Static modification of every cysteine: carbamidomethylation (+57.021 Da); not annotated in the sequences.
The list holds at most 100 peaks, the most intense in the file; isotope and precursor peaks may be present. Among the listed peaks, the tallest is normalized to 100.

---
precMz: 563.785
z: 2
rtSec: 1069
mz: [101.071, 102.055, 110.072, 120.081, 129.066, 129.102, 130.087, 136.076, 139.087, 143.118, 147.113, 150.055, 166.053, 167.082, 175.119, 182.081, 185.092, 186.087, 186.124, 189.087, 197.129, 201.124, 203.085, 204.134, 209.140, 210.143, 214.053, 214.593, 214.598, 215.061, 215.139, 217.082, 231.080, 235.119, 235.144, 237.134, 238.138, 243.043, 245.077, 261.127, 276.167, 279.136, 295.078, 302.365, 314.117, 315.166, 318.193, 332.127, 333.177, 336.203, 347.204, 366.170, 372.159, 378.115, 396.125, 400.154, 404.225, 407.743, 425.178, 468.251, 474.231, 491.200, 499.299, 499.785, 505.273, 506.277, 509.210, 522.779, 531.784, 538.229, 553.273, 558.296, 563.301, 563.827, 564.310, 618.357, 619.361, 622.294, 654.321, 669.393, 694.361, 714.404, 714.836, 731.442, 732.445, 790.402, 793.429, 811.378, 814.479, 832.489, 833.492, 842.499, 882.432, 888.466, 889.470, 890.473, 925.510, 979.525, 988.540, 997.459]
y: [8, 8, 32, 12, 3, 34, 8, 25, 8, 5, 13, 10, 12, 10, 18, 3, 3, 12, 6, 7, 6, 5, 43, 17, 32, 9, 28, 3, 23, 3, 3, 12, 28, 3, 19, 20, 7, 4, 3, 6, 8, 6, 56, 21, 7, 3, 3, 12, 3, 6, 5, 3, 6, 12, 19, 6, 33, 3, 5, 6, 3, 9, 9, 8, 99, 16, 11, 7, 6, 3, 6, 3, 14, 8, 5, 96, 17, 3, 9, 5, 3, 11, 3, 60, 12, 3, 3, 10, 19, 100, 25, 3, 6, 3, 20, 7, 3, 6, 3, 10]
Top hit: M[Oxidation]M[Oxidation]TLITGATR - 0.99
Mods: oxidation on M1 and oxidation on M2
Calculated mass: 1125.5522 Da
Intensity explained: 51%
Bond coverage: 9 of 9
Measured neutral mass: 1125.555 Da
Residues whose order the peaks leave open: none
Fragment assignments:
175.12 → y1
276.17 → y2
347.20 → y3
404.23 → y4
505.27 → y5
618.36 → y6
731.44 → y7
832.49 → y8
979.53 → y9
295.08 → b2
396.13 → b3
509.21 → b4
622.29 → b5
814.48 → y8-H2O
407.74 → y8-H2O++
231.08 → b2-CH4SO
332.13 → b3-CH4SO
378.12 → b3-H2O
491.20 → b4-H2O
558.30 → b5-CH4SO
531.78 → parent-CH4SO++
101.07 → internal GA-CO
129.07 → internal GA
197.13 → internal TL-H2O
215.14 → internal TL
506.28 → y5 iso1
619.36 → y6 iso1
732.45 → y7 iso1
833.49 → y8 iso1
Probably co-isolated: VYDTSKDDITNTYR, charge 3, m/z 564.27; its peaks: y4 553.27, y5 654.32, y7 882.43, y8 997.46

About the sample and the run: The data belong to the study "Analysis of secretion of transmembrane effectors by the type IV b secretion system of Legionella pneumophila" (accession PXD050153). The sample is from Legionella pneumophila. The proteins were cleaved with trypsin. Instrument: Q Exactive; fragmentation: HCD.